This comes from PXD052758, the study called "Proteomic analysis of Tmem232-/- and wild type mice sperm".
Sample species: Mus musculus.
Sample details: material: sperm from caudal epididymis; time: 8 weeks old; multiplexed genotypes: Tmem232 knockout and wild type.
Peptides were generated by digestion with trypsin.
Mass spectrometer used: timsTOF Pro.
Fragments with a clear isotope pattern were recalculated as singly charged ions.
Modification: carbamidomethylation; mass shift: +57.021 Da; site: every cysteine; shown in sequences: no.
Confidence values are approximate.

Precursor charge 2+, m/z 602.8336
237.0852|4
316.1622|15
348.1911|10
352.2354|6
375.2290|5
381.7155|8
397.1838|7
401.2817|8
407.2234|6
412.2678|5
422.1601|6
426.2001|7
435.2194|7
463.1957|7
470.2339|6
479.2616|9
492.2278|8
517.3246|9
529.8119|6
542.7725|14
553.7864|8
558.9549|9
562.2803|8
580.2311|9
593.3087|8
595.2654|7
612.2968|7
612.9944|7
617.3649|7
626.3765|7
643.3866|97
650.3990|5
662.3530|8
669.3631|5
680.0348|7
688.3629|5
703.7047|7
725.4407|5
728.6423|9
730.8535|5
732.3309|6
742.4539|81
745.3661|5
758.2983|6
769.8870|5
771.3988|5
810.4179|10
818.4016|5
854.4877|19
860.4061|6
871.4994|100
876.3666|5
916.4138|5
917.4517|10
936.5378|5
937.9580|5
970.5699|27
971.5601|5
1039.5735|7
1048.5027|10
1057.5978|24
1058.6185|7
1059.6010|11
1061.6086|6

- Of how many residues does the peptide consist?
  A total of 10 residues.

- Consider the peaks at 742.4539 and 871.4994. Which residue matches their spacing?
  Gap 129.0455: glutamate (E), residue mass 129.0426.

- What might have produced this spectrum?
  1) FSVEVQNLLR (high)

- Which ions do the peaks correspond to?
    316.1622 b3-H2O
  401.2817 y3
  562.2803 b5
  643.3866 y5
  725.4407 y6-NH3
  742.4539 y6
  871.4994 y7
  970.5699 y8
  1039.5735 y9-H2O
  1057.5978 y9

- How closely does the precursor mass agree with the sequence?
  We calculate m/z 602.8379, so the error is -7.1 ppm.

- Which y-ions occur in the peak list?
  y3, y5, y6, y7, y8 and y9.